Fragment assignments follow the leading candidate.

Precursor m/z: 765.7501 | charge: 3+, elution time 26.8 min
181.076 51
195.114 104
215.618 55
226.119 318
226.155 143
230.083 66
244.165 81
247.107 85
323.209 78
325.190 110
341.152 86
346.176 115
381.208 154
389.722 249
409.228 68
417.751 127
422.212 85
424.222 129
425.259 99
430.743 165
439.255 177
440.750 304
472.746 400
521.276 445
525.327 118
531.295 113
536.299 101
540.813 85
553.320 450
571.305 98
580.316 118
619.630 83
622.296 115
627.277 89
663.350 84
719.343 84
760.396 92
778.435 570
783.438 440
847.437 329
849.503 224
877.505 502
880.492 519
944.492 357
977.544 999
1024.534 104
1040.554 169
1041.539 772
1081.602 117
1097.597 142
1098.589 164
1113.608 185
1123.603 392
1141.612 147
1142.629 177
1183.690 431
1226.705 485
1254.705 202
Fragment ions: int PP 195.114; int PQ 226.119; int PK 226.155; int PPK 323.209; int PQV 325.190; b7-NH3++ 381.208; b7++ 389.722; y7++ 424.222; b8-NH3++ 430.743; b8++ 439.255; y8-CH4SO++ 440.750; y8++ 472.746; y9++ 521.276; a5 525.327; b5-NH3 536.299; b5 553.320; b10++ 571.305; y5 622.296; b7 778.435; y7-CH4SO 783.438; y7 847.437; a8 849.503; b8 877.505; y8-CH4SO 880.492; y8 944.492; y9-CH4SO 977.544; b9 1040.554; y9 1041.539; b10-H2O 1123.603; b10 1141.612; a11 1226.705; b11 1254.705
Candidate sequences:
  GRPK[+43.0058]APQVYTIPPPKEQM[+15.9949]AK | 30%
  [+43.0058]-GRPKAPQVYTIPPPKEQM[+15.9949]AK | 5%
Same sequence; the site is what is uncertain.
Observed mass: 2294.228 Da

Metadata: Proteolytic enzyme: trypsin. Instrument = Q Exactive; fragmentation = HCD.